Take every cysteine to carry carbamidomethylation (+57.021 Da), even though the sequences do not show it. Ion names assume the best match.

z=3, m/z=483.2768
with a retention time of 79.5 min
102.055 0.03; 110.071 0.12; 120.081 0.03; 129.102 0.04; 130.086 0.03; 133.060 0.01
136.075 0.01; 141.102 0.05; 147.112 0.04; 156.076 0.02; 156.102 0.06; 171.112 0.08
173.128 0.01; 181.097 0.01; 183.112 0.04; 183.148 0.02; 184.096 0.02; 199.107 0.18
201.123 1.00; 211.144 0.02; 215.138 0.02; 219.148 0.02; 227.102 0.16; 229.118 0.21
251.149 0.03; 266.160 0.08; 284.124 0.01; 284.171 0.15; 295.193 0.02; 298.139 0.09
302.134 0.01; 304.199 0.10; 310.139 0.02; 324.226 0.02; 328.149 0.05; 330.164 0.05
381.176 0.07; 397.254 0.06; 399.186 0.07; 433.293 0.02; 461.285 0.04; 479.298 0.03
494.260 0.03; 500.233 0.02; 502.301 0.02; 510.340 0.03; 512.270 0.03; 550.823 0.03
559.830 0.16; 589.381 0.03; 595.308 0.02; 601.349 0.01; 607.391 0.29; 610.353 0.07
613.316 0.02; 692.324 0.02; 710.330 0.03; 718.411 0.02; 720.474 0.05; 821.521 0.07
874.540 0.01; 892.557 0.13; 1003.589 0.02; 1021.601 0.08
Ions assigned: 147.11 y1 +K; 284.17 y2 +H; 397.25 y3 +L; 510.34 y4 +L; 607.39 y5 +P; 304.20 y5++; 720.47 y6 +L; 821.52 y7 +T; 892.56 y8 +A; 1021.60 y9 +E; 559.83 y10++ +P; 610.35 y11++ +T; 229.12 b2 +DI; 330.16 b3 +T; 129.10 y1-H2O; 130.09 y1-NH3; 266.16 y2-H2O; 874.54 y8-H2O; 1003.59 y9-H2O; 502.30 y9-H2O++; 550.82 y10-H2O++; 601.35 y11-H2O++; 710.33 b7-H2O; 201.12 a2; 171.11 int TP-CO; 181.10 int TP-H2O; 183.15 int LP-CO; 199.11 int TP; 211.14 int LP; 215.14 int IT; 227.10 int PE; 251.15 int LH; 284.12 int EAT-H2O; 298.14 int PEA; 302.13 int EAT; 310.14 int TPE-H2O; 324.23 int LPL; 328.15 int TPE; 399.19 int TPEA; 461.29 int PLLH; 512.27 int PEATL; 102.06 immonium E; 110.07 immonium H
Match: DITPEATLPLLHK 0.99
Mods: none
Molecular formula: C66H110N16O20
Monoisotopic mass: 1446.8082 Da
Precursor mass error: +0.2 ppm
Explained intensity: 87%
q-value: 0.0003
Order not shown by the fragments: D1-I2

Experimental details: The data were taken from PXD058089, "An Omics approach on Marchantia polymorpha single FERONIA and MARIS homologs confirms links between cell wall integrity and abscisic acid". Sample source (organism): Marchantia polymorpha. Sample conditions: run type: fraction series; material: thallus with rhizoids; pooled conditions: Tak-1, Tak-2, Mpfer-1, Mpmri-1; extract: strong cation exchange fractionation; fraction: SCX fraction 5. For digestion, trypsin was used. Spectra from Q Exactive Plus, fragmentation method HCD.